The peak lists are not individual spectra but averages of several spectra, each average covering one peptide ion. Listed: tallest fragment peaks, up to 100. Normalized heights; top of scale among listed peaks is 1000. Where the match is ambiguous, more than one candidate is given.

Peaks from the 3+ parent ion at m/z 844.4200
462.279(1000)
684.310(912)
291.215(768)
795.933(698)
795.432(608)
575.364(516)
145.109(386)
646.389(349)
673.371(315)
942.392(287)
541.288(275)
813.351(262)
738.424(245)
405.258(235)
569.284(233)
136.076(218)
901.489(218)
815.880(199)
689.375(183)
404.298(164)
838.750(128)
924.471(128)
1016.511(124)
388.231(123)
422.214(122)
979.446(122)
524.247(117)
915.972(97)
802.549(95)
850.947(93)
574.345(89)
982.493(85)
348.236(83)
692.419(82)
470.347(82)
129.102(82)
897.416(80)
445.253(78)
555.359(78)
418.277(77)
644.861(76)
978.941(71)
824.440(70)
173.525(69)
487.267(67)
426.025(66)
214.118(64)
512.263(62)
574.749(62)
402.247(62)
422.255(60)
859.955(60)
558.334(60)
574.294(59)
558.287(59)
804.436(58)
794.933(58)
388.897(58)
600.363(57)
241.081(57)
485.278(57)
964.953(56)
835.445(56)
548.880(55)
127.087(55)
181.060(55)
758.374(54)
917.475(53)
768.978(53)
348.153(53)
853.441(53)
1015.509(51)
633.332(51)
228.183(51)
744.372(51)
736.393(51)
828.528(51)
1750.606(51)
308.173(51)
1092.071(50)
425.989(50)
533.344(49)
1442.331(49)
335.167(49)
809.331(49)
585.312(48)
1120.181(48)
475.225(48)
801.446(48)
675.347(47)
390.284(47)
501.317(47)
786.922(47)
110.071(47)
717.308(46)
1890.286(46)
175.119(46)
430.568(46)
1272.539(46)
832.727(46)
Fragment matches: y1 +K[iTRAQ4plex] (291.215), y2 +N (405.258), y3 +G (462.279), y4 +I (575.364), y5 +Y (738.424), y6 +Y (901.489), y7 +D (1016.511), y8^2+ +K[iTRAQ4plex] (644.861), y9^2+ +G (673.371), y11^2+ +PF (795.432), y12^2+ +E (859.955), y13^2+ +E (924.471), b1 +[iTRAQ4plex]-Y (308.173), b2 +N (422.214), b3 +F (569.284), b4 +D (684.310), b5 +E (813.351), b6 +E (942.392), b10^2+ (758.374), b11^2+ +D (815.880), b12^2+ +Y (897.416), b13^2+ +Y (978.941), y2-NH3 (388.231), y3-NH3 (445.253), y4-NH3 (558.334), y11-NH3^2+ (786.922), y12-H2O^2+ (850.947), y13-NH3^2+ (915.972), a3 (541.288), parent-NH3^3+ (838.750), internal-PFGK[iTRAQ4plex] (574.345), internal-PFGK[iTRAQ4plex]D (689.375), imm(Y) (136.076), whole tag (145.109), y11^2+ iso1 (795.933), b13^2+ iso1 (979.446)
Peptide: [iTRAQ4plex]-YNFDEEPFGK[iTRAQ4plex]DYYIGNK[iTRAQ4plex] (0.99)
Modified residues: an iTRAQ 4-plex tag on the N-terminus, an iTRAQ 4-plex tag on K10 and an iTRAQ 4-plex tag on K17 | Monoisotopic mass: 2530.2382 Da | Share of listed intensity explained: 69% | Bonds covered: 15 of 16 | Order not shown by the fragments: P7-F8

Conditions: In terms of species, the sample is from Plasmodium falciparum. Which fragmentation method? HCD.